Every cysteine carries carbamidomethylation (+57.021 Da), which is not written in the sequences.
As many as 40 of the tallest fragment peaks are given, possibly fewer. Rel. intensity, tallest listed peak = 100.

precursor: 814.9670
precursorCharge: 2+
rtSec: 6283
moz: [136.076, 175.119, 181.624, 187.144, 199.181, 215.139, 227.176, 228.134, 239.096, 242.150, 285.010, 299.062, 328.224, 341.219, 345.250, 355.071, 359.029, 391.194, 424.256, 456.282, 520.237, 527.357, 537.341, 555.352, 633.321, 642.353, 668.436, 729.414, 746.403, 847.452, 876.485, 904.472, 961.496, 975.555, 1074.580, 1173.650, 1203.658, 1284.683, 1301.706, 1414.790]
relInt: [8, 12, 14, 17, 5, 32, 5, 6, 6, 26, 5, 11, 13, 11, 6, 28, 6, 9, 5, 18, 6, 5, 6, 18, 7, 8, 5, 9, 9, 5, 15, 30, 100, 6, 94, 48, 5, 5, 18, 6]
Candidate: TLLQVLGGTLLESER - 0.99
Molecular formula: C71H125N19O24; Bond coverage: 12 of 14; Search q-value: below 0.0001; Precursor neutral mass: 1627.919 Da
Annotation:
175.119: y1 +R
391.194: y3 +SE
520.237: y4 +E
633.321: y5 +L
746.403: y6 +L
847.452: y7 +T
904.472: y8 +G
961.496: y9 +G
1074.580: y10 +L
1173.650: y11 +V
1301.706: y12 +Q
1414.790: y13 +L
215.139: b2 +TL
328.224: b3 +L
456.282: b4 +Q
555.352: b5 +V
668.436: b6 +L
1284.683: y12-NH3
642.353: y12-H2O(2+)
537.341: b5-H2O
187.144: a2
527.357: a5
199.181: int(LL-CO)
227.176: int(LL)
228.134: int(QV)
242.150: int(LQ)
341.219: int(LQV)

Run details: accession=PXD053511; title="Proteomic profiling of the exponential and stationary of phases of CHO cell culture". Source organism: Cricetulus griseus. Sample conditions: strain: CHO-K1GS (non-antibody producing); material: cell pellet; medium: CD FortiCHO with 4 mM L-glutamine; treatment: cycloheximide before harvest; dose: 100 µg/ml for 5 min; time: 96 h (exponential phase). Digestion: trypsin. Acquired on Orbitrap Eclipse with HCD.